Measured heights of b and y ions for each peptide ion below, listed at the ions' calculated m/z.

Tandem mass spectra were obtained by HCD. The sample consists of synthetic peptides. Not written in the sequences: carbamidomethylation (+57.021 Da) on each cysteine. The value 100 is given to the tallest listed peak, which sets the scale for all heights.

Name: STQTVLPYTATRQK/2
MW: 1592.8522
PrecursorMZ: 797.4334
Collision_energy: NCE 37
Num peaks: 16
147.113 2 y1
189.087 4 b2
317.146 5 b3
418.193 12 b4
431.272 2 y3
482.764 4 y8(2+)
517.262 2 b5
532.320 2 y4
603.357 4 y5
704.405 6 y6
867.468 5 y7
964.521 100 y8
1077.605 40 y9
1176.674 12 y10
1277.721 10 y11
1405.780 1 y12

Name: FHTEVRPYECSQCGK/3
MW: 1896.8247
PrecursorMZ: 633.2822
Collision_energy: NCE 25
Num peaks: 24
147.113 2 y1
204.134 3 y2
285.135 49 b2
364.165 3 y3
385.701 2 b6(2+)
386.182 3 b3
492.223 1 y4
515.225 1 b4
564.726 1 y9(2+)
579.255 3 y5
580.280 1 b9(2+)
614.293 1 b5
642.777 2 y10(2+)
692.311 11 y11(2+)
703.812 1 b11(2+)
739.286 2 y6
756.832 12 y12(2+)
767.841 1 b12(2+)
807.356 100 y13(2+)
847.856 1 b13(2+)
868.329 1 y7
875.885 3 y14(2+)
876.367 3 b14(2+)
1128.445 2 y9

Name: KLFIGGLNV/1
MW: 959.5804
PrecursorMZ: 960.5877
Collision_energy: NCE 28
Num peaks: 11
232.129 6 y2
389.255 17 b3
459.256 6 y5
502.339 72 b4
559.360 25 b5
572.340 27 y6
616.382 34 b6
719.409 28 y7
729.466 100 b7
832.493 9 y8
843.509 60 b8

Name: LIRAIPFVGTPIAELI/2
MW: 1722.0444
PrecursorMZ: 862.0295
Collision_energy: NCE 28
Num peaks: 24
132.102 20 y1
227.175 7 b2
245.186 50 y2
374.229 4 y3
383.277 7 b3
445.266 4 y4
454.314 10 b4
455.797 5 b8(2+)
484.308 7 b9(2+)
534.832 18 b10(2+)
567.398 100 b5
583.358 17 b11(2+)
639.900 15 b12(2+)
655.403 34 y6
675.419 14 b13(2+)
739.940 24 b14(2+)
811.519 16 b7
910.587 66 b8
967.609 12 b9
1068.656 98 b10
1156.661 14 y11
1278.793 17 b12
1349.830 17 b13
1478.873 36 b14

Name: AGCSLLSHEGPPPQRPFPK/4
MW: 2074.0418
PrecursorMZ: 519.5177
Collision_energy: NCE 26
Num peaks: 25
129.066 16 b2
147.113 3 y1
244.166 3 y2
289.096 13 b3
462.914 6 y12(3+)
483.780 3 y8(2+)
489.213 1 b5
491.925 11 y13(3+)
529.619 22 y14(3+)
532.306 7 y9(2+)
560.817 11 y10(2+)
567.314 23 y15(3+)
596.325 100 y16(3+)
602.297 1 b6
625.338 9 y11(2+)
649.668 61 y17(3+)
668.676 56 y18(3+)
693.867 9 y12(2+)
737.383 15 y13(2+)
793.926 13 y14(2+)
850.468 6 y15(2+)
869.499 5 y7
893.984 6 y16(2+)
966.552 3 y8
1120.626 1 y10

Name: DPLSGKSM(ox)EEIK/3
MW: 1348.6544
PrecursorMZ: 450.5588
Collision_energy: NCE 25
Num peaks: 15
147.113 8 y1
213.087 19 b2
260.197 14 y2
326.171 9 b3
389.239 1 y3
413.203 4 b4
440.726 5 y7(2+)
469.237 25 y8(2+)
512.753 100 y9(2+)
518.282 2 y4
569.295 58 y10(2+)
617.821 6 y11(2+)
665.317 1 y5
752.349 7 y6
937.466 1 y8

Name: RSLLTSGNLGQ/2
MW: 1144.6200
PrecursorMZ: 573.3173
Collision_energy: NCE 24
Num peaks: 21
147.076 71 y1
204.098 100 y2
244.140 2 b2
317.182 20 y3
357.224 7 b3
415.230 9 b8(2+)
431.225 3 y4
470.309 30 b4
471.772 24 b9(2+)
488.246 5 y5
500.283 15 b10(2+)
571.356 24 b5
575.278 11 y6
658.388 9 b6
676.326 11 y7
715.410 5 b7
789.410 2 y8
829.453 42 b8
902.494 1 y9
942.537 85 b9
999.558 58 b10

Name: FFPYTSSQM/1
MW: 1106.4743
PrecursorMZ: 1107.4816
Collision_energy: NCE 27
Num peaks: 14
278.117 3 y2
295.144 10 b2
365.149 5 y3
392.197 5 b3
452.181 3 y4
553.229 13 y5
555.260 3 b4
656.308 6 b5
716.292 3 y6
743.340 2 b6
813.345 100 y7
830.372 3 b7
958.430 5 b8
960.413 5 y8

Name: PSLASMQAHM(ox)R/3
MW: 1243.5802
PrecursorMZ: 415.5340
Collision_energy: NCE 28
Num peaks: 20
175.119 26 y1
185.092 50 b2
230.110 11 y3(2+)
265.629 4 y4(2+)
298.176 12 b3
322.154 13 y2
329.658 8 y5(2+)
369.213 7 b4
438.694 53 y7(2+)
456.245 22 b5
459.213 37 y3
474.213 93 y8(2+)
530.250 44 y4
530.755 62 y9(2+)
574.271 100 y10(2+)
587.286 12 b6
658.309 33 y5
789.349 12 y6
876.381 30 y7
947.419 24 y8

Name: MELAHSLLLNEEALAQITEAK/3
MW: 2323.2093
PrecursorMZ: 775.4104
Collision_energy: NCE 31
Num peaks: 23
147.113 26 y1
218.150 25 y2
261.090 9 b2
347.193 9 y3
448.239 51 b8(2+)
448.240 51 y4
561.324 30 y5
561.802 10 b10(2+)
582.270 9 b5
626.324 21 b11(2+)
669.302 17 b6
689.383 35 y6
690.845 8 b12(2+)
760.420 100 y7
782.387 29 b7
873.504 55 y8
895.471 73 b8
944.541 54 y9
1008.555 48 b9
1073.584 25 y10
1122.598 19 b10
1251.640 16 b11
1451.720 9 b13

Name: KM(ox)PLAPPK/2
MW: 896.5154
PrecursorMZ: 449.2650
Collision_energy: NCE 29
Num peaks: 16
147.113 10 y1
244.166 35 y2
276.138 19 b2
279.159 1 b5(2+)
311.700 6 y6(2+)
327.686 6 b6(2+)
341.218 100 y3
373.190 1 b3
385.217 4 y7(2+)
412.255 15 y4
486.274 3 b4
525.340 1 y5
557.312 47 b5
622.392 83 y6
654.364 5 b6
769.428 14 y7